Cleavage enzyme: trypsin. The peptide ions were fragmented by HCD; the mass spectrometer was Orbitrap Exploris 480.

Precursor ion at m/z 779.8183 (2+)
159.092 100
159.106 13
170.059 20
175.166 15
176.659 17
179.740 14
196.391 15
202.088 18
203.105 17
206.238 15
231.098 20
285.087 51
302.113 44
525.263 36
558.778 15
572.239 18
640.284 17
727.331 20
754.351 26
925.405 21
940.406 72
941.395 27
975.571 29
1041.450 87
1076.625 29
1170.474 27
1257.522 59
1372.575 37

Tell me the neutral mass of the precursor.
1557.622 Da; that is (m/z − 1.00728) times 2.

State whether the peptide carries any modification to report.
None to report.

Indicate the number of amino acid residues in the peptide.
It has 14 residues.

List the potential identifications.
1. WDSETGENDSFSGK (0.99)

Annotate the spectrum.
m/z 525.263: y5
m/z 640.284: y6
m/z 754.351: y7
m/z 940.406: y9
m/z 1041.450: y10
m/z 1170.474: y11
m/z 1257.522: y12
m/z 1372.575: y13
m/z 302.113: b2
m/z 231.098: int. ET
m/z 159.092: immonium W